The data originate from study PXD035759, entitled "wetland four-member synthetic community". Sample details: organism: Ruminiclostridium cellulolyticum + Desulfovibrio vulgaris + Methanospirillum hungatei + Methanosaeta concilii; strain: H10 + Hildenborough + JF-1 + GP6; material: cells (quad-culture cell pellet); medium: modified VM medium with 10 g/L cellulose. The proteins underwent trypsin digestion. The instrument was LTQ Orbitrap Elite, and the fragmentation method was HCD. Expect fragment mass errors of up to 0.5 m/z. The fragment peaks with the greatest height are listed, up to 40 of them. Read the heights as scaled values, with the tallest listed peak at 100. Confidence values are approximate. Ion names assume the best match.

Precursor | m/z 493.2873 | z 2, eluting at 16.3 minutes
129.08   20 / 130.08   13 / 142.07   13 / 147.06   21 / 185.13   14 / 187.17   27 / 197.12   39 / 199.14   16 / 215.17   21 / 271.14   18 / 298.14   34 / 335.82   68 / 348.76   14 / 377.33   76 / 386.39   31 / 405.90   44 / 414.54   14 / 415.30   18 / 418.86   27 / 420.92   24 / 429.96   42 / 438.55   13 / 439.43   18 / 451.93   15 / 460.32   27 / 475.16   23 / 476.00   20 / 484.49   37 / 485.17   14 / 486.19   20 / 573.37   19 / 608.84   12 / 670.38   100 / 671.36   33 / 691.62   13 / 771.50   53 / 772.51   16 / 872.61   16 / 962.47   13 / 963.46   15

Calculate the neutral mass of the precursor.
(m/z − 1.00728) × 2 = 984.560 Da.

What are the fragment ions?
147.06 y(1) +K | 460.32 y(5) | 573.37 y(6) +L | 670.38 y(7) +P | 335.82 y(7)(2+) | 771.50 y(8) +T | 386.39 y(8)(2+) | 872.61 y(9) +T | 215.17 b(2) +LT | 129.08 y(1)-H2O | 197.12 b(2)-H2O | 298.14 b(3)-H2O | 187.17 a(2) | 484.49 precursor-H2O(2+) | 671.36 y(7) M+1 | 772.51 y(8) M+1

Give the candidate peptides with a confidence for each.
LTTPLANGAK
Probability correct: 99%
Other contenders: none in contention

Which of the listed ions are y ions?
y1, y5, y6, y7, y8 and y9.

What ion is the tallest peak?
Peak at m/z 670.38, assigned y(7): the last 7 residues (PLANGAK), charge 1+.

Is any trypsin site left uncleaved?
Count: 0.

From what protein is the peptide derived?
cellulase (Ccel_1101, B8HZW0, Ruminiclostridium cellulolyticum), residues 549 to 558.